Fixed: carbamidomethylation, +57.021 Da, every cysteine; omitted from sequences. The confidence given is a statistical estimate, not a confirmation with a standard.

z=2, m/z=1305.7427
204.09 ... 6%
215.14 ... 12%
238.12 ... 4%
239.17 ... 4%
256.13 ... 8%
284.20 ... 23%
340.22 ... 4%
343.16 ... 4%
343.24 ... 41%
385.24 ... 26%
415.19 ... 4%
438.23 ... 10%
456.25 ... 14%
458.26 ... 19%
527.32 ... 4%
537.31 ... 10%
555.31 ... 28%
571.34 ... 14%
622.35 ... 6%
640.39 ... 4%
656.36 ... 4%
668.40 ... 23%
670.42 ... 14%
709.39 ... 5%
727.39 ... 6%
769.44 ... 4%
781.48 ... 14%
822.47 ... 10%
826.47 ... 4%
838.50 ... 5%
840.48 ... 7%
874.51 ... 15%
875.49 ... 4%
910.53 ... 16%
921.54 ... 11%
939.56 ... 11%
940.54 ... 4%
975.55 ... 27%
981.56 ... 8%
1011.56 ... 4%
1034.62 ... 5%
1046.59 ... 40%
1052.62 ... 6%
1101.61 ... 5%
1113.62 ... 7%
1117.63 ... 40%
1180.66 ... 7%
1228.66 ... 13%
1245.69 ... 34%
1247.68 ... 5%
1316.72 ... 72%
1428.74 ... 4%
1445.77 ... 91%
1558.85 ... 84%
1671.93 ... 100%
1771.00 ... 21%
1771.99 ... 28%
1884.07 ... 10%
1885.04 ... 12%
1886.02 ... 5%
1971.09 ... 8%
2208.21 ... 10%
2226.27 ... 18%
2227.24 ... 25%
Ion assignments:
ion	m/z
y3	343.24
y4	458.26
y5	571.34
y6	670.42
y8	874.51
y9	975.55
y10	1046.59
y11	1117.63
y12	1245.69
y13	1316.72
y14	1445.77
y15	1558.85
y16	1671.93
y17	1771.00
y18	1884.07
y19	1971.09
y22	2226.27
y22(2+)	1113.62
b3	284.20
b4	385.24
b8	727.39
b9	840.48
b10	939.56
y12-NH3	1228.66
y14-NH3	1428.74
y22-H2O	2208.21
b7-H2O	622.35
b8-H2O	709.39
b9-H2O	822.47
b10-H2O	921.54
b11-H2O	1034.62
internal LT	215.14
internal TPG-H2O	238.12
internal TPG	256.13
internal PGTS	343.16
internal PGTSL	456.25
internal PGTSLV	555.31
Suggested sequence: GLLTPGTSLVLLEAQAATGFVIDPVK
Reliability: 99%
Elemental formula: C120H200N28O36; Calculated monoisotopic mass: 2609.4680 Da; Protein's organism: Danio rerio; Neutral mass: 2609.471 Da

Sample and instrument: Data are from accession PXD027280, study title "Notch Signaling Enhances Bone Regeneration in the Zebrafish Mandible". This one is from Danio rerio. Sample details: material: regenerating mandible tissue. The proteins underwent trypsin digestion. Recorded on Q Exactive HF. Fragments with a clear isotope pattern were recalculated as singly charged ions.